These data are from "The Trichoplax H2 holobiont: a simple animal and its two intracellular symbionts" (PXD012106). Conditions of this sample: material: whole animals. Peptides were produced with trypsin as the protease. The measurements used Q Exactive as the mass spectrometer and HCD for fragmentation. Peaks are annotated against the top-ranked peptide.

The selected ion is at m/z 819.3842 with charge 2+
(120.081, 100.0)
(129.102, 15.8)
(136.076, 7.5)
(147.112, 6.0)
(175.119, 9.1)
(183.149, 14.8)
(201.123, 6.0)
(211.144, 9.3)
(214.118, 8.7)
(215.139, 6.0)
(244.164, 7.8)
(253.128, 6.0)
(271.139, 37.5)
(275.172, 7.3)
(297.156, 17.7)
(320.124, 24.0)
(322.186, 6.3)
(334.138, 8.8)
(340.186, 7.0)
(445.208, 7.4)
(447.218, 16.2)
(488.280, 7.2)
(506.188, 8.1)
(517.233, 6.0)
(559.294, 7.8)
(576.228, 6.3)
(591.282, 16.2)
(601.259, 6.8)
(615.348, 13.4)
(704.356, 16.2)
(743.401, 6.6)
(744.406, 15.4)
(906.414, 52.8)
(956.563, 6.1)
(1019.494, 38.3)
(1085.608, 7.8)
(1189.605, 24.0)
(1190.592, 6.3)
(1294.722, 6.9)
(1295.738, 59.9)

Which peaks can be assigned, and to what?
120.081 -> imm. F, 129.102 -> y(1)-H2O, 147.112 -> y(1), 201.123 -> int. LS, 214.118 -> int. NV, 275.172 -> y(2), 320.124 -> b(3), 334.138 -> int. GFE, 488.280 -> y(4), 506.188 -> b(5), 601.259 -> b(6)-H2O, 704.356 -> y(6), 906.414 -> y(8), 1019.494 -> y(9), 1189.605 -> y(11)

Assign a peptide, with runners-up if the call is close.
DGFEGLLSDTDNVQK
Reliability: 99%

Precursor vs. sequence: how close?
With a calculated m/z of 819.3863, the error comes to -2.6 ppm.

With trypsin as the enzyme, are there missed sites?
None.

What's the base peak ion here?
At m/z 120.081: imm. F, corresponding to the immonium ion of phenylalanine.